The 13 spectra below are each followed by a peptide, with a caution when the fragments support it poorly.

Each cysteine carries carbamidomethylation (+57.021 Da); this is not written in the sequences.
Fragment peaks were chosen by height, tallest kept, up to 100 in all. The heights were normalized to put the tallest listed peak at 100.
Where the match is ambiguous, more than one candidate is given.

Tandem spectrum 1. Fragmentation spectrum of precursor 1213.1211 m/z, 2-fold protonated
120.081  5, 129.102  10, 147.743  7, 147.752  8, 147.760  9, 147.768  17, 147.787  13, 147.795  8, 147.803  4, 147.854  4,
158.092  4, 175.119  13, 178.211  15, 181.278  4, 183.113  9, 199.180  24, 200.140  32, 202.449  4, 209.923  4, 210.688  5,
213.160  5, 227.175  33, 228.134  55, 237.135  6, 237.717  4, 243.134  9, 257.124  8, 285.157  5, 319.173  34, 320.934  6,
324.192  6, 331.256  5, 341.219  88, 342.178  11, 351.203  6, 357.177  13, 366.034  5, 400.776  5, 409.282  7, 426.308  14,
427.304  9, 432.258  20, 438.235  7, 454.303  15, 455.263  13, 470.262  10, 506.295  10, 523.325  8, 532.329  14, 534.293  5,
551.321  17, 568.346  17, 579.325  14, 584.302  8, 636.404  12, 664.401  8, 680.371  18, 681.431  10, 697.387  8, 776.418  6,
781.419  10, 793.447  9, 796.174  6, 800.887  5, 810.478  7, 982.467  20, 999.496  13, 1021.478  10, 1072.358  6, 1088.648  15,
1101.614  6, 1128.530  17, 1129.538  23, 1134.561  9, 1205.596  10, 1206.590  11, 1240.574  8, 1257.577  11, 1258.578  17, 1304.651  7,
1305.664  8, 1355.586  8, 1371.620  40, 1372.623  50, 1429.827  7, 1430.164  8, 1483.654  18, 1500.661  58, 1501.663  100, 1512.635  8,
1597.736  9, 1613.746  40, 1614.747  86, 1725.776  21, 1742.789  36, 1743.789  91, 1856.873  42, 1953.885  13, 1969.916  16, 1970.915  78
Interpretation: no peptide assigned

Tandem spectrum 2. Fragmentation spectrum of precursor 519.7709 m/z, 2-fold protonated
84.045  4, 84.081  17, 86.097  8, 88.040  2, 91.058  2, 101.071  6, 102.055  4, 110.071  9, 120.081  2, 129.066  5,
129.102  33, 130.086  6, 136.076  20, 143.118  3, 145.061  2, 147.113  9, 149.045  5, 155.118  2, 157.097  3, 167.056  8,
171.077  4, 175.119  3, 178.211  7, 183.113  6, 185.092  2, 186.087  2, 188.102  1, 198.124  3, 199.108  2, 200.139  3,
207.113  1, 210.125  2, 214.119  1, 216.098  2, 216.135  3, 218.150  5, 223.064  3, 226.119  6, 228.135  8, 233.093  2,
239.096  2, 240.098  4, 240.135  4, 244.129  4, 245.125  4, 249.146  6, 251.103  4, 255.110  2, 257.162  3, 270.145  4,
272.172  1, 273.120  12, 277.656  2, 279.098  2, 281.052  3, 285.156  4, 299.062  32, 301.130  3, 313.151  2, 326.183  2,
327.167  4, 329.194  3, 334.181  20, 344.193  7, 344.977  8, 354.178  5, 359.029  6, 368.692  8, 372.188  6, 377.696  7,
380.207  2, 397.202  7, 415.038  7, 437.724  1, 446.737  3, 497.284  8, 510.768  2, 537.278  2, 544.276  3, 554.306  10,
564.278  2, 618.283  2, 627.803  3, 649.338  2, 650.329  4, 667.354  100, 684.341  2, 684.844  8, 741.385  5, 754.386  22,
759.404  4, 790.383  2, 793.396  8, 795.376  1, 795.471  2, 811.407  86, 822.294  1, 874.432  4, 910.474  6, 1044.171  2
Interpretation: NLGSVILS(+79.97)R, probability 85%
Calculated mass: 1037.5271 Da
Precursor mass error: +0.2 ppm
Explained peaks: L/I immonium at 86.10; internal GS at 145.06; y1 at 175.12; a2 at 200.14; b2-H2O at 210.13; internal GSV-H2O at 226.12; b2 at 228.14; internal GSV at 244.13; a3 at 257.16; b3 at 285.16; y5++ at 334.18; a4 at 344.19; b4-H2O at 354.18; y6-H2O++ at 368.69; b4 at 372.19; y6++ at 377.70; y7-H2O++ at 397.20; prec-H2O++ at 510.77; y5-H2O at 649.34; y5-NH3 at 650.33; y5 at 667.35; y6 at 754.39; y7-H2O at 793.40; y7 at 811.41

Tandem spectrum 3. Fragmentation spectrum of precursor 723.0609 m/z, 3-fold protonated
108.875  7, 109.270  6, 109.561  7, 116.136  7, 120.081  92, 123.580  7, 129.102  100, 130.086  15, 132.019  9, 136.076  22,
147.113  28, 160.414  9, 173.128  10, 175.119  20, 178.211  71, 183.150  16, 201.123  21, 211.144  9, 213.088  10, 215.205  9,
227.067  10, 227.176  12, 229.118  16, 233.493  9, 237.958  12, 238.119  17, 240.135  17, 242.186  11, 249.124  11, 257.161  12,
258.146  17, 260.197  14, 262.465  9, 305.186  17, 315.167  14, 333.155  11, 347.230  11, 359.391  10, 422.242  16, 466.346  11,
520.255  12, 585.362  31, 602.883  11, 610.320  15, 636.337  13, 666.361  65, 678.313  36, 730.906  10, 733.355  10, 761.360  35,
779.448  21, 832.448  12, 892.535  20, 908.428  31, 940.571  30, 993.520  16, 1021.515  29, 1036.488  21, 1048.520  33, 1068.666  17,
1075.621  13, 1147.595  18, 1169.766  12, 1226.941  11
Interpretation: unknown

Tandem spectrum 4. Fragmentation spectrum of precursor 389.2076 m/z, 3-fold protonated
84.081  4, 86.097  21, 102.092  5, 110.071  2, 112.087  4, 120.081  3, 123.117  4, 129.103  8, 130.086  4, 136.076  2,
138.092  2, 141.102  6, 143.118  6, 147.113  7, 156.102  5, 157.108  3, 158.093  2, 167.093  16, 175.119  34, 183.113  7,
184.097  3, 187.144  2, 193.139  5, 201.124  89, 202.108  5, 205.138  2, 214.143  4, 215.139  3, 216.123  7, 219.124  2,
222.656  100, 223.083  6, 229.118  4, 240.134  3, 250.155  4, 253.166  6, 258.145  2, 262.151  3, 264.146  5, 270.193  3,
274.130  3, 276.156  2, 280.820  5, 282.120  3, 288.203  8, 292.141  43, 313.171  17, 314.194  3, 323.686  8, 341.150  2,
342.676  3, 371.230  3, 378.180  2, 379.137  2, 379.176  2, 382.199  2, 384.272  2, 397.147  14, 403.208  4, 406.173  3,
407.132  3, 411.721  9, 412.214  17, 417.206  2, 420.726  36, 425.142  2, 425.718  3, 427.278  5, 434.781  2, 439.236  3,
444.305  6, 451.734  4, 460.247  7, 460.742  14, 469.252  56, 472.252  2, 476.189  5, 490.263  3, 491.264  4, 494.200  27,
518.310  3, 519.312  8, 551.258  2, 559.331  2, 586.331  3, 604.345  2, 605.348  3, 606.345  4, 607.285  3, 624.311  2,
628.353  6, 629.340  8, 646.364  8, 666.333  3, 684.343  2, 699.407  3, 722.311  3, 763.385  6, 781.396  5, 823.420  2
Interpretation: (+42.01)-IT(+79.97)IGNTLRR, probability 85%
Calculated mass: 1164.6016 Da
Precursor mass error: -0.6 ppm
Explained peaks: L/I immonium at 86.10; R-NH3 immonium at 112.09; b1 at 156.10; y1-H2O at 157.11; y1-NH3 at 158.09; y1 at 175.12; y3-NH3++ at 214.14; y3++ at 222.66; y2-NH3 at 314.19; y3-NH3 at 427.28; y3 at 444.31; b6 at 722.31

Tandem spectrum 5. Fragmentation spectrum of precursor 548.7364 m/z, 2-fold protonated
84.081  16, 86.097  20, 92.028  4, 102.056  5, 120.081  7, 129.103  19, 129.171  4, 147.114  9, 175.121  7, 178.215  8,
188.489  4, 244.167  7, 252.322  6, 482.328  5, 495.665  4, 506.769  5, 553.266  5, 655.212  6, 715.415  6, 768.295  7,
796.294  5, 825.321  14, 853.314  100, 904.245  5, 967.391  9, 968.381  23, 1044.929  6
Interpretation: no reliable match

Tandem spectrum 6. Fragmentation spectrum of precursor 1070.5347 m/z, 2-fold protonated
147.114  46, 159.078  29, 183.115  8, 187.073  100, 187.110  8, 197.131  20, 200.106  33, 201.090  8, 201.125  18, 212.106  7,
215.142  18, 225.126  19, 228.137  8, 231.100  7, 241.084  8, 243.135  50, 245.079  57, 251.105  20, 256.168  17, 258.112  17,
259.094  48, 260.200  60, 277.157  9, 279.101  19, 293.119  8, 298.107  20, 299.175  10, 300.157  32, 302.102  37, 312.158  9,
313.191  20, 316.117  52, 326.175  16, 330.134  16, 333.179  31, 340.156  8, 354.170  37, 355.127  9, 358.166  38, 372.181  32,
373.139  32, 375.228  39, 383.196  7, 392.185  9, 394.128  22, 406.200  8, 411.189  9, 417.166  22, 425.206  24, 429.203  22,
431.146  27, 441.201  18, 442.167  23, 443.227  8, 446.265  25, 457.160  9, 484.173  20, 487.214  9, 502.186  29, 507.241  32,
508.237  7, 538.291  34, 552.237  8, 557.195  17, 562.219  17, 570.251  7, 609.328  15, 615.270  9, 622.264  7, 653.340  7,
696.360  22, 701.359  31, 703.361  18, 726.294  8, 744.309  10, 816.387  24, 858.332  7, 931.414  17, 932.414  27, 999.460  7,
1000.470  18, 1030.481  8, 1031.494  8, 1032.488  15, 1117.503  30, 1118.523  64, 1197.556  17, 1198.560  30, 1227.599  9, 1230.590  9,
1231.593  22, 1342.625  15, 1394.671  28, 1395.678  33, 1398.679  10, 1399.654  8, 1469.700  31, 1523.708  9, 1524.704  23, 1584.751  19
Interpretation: no confident match

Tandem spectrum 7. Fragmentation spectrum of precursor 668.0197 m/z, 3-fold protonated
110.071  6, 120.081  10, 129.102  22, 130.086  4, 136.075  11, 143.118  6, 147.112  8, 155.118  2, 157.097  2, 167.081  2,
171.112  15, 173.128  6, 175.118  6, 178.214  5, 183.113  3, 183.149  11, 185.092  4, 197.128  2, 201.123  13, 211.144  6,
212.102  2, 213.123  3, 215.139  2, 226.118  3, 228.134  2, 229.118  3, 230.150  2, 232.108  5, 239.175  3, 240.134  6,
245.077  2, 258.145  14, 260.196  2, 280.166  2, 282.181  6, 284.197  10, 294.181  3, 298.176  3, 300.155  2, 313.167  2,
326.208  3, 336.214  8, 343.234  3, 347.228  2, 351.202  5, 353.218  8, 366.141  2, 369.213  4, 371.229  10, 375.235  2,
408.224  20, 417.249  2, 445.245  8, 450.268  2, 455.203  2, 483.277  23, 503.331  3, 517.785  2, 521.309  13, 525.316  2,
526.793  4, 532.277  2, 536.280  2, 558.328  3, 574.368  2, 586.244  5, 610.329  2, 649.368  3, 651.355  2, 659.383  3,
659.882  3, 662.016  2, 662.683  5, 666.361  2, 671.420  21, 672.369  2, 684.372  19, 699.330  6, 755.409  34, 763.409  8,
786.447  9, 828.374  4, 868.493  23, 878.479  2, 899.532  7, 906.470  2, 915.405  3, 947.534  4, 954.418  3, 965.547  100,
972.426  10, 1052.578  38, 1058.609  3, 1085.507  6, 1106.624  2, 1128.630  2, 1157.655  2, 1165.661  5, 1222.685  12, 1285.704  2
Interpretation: unidentified

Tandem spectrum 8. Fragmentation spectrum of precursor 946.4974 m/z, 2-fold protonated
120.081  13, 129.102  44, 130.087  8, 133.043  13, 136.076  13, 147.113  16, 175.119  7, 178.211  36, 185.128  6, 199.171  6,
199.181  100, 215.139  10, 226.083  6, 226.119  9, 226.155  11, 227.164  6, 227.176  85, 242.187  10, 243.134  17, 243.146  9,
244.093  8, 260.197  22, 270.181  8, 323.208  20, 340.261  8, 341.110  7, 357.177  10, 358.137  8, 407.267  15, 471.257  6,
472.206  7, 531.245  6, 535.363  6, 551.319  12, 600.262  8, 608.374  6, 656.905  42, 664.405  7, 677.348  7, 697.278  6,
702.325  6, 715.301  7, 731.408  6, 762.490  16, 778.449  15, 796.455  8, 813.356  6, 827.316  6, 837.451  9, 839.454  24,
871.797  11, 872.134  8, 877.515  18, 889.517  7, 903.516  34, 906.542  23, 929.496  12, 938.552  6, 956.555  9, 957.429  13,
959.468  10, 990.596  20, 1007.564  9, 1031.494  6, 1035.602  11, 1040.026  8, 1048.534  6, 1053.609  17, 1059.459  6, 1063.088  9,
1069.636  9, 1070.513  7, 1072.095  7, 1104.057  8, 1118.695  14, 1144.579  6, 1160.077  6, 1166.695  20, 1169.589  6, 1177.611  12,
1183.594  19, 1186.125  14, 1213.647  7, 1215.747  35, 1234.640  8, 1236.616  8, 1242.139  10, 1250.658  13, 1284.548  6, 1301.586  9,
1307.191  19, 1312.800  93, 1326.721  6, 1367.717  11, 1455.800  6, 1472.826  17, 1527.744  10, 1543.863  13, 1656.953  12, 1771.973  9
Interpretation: unidentified

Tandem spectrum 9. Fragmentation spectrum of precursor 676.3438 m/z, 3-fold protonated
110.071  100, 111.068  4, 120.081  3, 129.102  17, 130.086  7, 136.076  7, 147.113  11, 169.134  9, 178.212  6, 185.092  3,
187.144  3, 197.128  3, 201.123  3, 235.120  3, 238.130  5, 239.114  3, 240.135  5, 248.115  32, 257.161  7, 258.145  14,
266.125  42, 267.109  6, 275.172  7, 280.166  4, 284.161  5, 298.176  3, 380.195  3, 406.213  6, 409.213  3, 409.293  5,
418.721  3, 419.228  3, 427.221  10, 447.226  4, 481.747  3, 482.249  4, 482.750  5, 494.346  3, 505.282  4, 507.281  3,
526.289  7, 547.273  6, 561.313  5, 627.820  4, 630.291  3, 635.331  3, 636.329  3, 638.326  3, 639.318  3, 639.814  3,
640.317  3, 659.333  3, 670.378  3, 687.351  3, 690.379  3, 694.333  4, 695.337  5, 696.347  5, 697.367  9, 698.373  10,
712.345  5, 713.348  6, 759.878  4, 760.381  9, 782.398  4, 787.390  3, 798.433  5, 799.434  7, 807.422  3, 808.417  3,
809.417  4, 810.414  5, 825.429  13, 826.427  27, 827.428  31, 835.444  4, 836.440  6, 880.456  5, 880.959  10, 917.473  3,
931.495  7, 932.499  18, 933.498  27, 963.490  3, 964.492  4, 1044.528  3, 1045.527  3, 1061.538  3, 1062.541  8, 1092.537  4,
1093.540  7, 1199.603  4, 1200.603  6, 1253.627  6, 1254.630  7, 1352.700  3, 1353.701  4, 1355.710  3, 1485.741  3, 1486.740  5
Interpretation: unidentified

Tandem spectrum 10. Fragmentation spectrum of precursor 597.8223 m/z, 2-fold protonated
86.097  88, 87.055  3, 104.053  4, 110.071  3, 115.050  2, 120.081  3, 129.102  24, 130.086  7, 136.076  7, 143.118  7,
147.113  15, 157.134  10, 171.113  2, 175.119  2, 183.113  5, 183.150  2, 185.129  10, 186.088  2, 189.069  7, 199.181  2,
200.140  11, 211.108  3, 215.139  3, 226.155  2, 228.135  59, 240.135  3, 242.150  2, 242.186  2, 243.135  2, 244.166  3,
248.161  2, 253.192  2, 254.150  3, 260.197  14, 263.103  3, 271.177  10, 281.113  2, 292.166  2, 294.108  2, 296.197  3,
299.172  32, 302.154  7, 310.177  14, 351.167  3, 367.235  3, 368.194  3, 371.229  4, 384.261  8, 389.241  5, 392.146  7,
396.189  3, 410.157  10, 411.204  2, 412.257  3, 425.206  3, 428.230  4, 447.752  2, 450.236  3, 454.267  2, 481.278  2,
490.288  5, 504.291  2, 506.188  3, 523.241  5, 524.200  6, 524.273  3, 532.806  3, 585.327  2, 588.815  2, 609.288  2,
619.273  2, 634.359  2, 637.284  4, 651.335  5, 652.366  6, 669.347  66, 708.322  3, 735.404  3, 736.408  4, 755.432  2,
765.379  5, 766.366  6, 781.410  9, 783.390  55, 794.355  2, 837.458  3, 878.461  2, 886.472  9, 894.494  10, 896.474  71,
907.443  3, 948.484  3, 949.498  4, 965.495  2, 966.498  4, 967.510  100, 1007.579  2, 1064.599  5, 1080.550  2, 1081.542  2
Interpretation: no confident match

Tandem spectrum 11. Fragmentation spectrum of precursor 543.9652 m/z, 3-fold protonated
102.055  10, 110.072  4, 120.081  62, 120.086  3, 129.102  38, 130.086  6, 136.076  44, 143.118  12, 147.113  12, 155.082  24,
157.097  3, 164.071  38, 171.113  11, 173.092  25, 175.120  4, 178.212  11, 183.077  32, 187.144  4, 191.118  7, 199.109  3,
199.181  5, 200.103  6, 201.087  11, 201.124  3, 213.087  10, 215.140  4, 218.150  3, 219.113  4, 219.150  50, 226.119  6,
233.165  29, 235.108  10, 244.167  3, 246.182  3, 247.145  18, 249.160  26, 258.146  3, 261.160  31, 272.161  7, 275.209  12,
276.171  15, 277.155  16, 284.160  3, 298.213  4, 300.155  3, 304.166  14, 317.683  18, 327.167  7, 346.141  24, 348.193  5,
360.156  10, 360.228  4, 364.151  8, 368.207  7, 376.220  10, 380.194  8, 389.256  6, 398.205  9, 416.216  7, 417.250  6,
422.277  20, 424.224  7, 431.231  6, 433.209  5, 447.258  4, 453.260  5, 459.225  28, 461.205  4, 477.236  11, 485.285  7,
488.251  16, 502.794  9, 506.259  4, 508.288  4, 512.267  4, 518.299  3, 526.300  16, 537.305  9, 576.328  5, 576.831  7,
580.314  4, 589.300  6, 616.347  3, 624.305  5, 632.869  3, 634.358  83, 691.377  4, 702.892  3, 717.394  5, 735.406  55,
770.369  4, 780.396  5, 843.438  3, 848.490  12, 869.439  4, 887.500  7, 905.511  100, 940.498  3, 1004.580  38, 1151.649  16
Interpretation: YIFPIAT(+79.97)KKFPPK, probability 98%
Calculated mass: 1628.8732 Da
Precursor mass error: +0.4 ppm
Explained peaks: F immonium at 120.08; y1-H2O at 129.10; y1-NH3 at 130.09; Y immonium at 136.08; y1 at 147.11; y3++ at 171.11; y2 at 244.17; a2 at 249.16; b2 at 277.16; b3 at 424.22; b5-H2O at 616.35; b5 at 634.36

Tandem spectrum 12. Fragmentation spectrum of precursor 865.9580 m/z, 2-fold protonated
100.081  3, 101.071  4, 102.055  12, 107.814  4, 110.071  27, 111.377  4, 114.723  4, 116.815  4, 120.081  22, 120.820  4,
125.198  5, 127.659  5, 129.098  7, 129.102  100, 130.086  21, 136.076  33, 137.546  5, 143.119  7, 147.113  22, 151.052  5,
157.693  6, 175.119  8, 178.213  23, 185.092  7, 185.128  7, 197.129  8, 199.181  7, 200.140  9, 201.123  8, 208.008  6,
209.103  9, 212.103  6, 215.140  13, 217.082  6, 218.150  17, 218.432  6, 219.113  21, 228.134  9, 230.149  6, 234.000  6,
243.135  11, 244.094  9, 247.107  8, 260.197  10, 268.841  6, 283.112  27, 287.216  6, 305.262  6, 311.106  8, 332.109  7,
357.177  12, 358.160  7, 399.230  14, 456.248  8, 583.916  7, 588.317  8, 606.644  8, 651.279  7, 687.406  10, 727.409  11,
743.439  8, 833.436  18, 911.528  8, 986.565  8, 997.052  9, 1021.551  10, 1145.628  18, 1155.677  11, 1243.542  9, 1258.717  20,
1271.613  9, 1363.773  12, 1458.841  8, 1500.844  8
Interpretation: no peptide assigned

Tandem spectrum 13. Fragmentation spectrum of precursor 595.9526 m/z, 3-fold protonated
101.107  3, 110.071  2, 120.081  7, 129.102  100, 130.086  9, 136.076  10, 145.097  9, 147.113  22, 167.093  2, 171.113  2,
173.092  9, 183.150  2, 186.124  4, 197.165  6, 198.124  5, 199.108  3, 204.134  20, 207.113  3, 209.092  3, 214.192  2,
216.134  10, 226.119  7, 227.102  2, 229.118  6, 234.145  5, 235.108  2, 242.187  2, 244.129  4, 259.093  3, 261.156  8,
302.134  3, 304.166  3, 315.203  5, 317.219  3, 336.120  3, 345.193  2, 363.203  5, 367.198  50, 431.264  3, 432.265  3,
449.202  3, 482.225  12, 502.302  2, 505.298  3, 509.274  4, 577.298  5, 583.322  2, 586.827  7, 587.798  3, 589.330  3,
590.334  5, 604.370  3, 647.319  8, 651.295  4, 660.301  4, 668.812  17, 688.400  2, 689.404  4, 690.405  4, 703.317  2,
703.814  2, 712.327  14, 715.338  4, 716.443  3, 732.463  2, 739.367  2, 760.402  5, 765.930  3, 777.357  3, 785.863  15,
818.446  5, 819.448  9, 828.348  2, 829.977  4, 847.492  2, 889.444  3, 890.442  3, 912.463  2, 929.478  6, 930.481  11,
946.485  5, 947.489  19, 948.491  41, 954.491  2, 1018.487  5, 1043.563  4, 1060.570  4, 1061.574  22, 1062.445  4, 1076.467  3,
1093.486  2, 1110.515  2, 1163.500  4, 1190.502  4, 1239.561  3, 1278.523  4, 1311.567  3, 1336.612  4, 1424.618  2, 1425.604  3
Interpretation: no confident match

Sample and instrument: The sample analysed here came from Borreliella burgdorferi.